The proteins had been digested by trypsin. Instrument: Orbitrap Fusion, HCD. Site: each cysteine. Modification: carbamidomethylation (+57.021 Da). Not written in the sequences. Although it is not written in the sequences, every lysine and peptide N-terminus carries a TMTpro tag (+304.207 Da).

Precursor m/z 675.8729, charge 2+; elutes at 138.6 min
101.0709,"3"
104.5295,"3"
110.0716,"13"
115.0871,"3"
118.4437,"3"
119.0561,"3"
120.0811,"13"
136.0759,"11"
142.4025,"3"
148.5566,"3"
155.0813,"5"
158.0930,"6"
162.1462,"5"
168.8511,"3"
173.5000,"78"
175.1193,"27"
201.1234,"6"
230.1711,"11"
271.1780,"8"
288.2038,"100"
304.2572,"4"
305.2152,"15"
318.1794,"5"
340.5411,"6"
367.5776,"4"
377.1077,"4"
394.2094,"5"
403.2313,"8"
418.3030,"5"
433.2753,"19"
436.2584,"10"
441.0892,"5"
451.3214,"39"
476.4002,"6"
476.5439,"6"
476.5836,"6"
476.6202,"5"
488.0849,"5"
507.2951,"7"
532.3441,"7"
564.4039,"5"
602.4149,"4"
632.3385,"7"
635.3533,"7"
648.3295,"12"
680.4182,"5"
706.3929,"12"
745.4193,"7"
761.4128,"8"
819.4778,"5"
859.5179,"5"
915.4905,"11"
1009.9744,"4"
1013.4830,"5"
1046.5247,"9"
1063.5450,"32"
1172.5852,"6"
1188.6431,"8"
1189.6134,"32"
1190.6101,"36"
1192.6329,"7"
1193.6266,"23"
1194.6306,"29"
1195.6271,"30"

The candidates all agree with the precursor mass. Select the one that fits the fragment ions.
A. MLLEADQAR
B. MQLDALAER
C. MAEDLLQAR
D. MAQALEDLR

Option D.

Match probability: 0.99
Fragment annotation: {"y1": 175.1193, "y2": 288.2038, "y3": 403.2313, "y8": 915.4905, "b1": 436.2584, "b2": 507.2951, "b3": 635.3533, "b4": 706.3929, "b5": 819.4778, "b7": 1063.5450, "y1-NH3": 158.0930, "y2-NH3": 271.1780, "b7-NH3": 1046.5247, "Imm-Q": 101.0709, "cleaved tag": 305.2152}